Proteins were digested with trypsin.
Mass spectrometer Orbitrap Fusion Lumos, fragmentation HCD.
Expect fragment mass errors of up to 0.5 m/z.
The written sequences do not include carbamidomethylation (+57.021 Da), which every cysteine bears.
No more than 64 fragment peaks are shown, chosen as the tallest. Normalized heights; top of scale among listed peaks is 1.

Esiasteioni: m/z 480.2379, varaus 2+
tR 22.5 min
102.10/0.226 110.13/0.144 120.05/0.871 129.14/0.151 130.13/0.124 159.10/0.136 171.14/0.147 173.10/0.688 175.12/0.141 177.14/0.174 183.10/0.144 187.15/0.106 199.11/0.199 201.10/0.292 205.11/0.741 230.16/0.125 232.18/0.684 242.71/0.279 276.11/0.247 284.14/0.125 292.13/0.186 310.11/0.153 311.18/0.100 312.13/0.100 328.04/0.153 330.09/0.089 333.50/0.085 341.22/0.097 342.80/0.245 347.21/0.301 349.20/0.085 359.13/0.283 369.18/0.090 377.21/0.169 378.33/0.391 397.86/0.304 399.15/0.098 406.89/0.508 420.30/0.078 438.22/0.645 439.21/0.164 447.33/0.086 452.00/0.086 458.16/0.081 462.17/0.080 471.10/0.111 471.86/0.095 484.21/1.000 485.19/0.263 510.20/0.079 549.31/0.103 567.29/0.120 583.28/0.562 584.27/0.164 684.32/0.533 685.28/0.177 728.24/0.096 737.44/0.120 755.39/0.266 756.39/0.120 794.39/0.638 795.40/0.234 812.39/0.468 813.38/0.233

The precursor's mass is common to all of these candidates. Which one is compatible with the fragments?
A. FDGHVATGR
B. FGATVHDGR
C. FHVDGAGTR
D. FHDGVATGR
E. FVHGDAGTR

FGATVHDGR, candidate B.

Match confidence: 0.99
Annotated peaks:
- y4, 484.21
- b2, 205.11
- y2, 232.18
- y5, 583.28
- y6, 684.32
- y8(2+), 406.89
- y8, 812.39
- y7(2+), 378.33
- y3, 347.21
- b4-H2O, 359.13
- y4(2+), 242.71
- y7, 755.39
- y4 13C, 485.19
- b3, 276.11
- y6(2+), 342.80
- y8 13C, 813.38
- y5(2+), 292.13
- y6 13C, 685.28
- a2, 177.14
- b4, 377.21
- y5 13C, 584.27
- imm H, 110.13
- y1, 175.12
- y7 13C, 756.39
- p-H2O(2+), 471.10
- b2-H2O, 187.15
- b7, 728.24
- y3-NH3, 330.09
- b5-H2O, 458.16